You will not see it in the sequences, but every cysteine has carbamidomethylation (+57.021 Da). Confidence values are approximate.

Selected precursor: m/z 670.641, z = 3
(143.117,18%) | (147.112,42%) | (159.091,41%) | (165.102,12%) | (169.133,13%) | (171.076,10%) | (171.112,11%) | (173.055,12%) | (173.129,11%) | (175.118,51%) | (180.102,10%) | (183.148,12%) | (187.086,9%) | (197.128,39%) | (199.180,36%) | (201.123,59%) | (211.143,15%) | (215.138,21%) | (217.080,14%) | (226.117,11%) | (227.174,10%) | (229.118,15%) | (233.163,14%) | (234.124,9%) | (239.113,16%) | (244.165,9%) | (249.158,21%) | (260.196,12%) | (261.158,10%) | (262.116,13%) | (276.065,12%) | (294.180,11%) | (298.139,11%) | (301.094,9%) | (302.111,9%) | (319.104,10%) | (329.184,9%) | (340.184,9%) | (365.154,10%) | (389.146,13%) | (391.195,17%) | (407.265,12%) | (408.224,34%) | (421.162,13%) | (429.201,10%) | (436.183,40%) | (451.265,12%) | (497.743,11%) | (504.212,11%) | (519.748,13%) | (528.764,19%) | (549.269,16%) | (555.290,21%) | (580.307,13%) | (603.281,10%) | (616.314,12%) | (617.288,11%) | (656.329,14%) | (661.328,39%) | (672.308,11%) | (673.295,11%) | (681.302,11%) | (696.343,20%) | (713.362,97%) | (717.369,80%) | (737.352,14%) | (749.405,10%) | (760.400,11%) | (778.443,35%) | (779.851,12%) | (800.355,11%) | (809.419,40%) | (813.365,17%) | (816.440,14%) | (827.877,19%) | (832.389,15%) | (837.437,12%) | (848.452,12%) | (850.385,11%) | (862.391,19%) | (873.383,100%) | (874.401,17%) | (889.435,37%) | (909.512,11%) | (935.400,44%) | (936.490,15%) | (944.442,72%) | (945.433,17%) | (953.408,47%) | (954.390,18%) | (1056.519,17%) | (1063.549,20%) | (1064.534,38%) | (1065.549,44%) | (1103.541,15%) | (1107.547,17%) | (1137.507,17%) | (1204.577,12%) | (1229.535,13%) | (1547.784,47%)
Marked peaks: 147.11 (y1), 294.18 (y2), 301.09 (internal CGT-H2O), 319.10 (internal CGT), 389.15 (internal DCL), 391.20 (y3-NH3), 408.22 (y3), 555.29 (y4), 656.33 (y5), 696.34 (y6-NH3), 713.36 (y6), 873.38 (y7), 935.40 (b8-H2O), 944.44 (y8), 953.41 (b8), 1137.51 (b10)
Potential peptides:
1. YKDCLTDGLACGTFNFK - 99%
Molecular formula: C88H132N22O28S2; Theoretical neutral mass: 2008.9023 Da; Bonds covered: 9 of 16; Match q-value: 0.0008; Species: Mytilus edulis; Order taken from the database: Y1-G8

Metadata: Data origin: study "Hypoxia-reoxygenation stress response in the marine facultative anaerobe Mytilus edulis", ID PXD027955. The sample was taken from Mytilus edulis. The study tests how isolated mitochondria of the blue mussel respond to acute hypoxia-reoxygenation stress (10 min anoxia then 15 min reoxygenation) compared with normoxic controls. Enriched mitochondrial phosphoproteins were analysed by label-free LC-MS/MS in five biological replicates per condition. Sample conditions: material: digestive gland mitochondria; extract: phosphoprotein enrichment; treatment: hypoxia-reoxygenation (10 min anoxia, 15 min reoxygenation). The protein sample was treated with trypsin for digestion. Mass spectrometer: Q Exactive.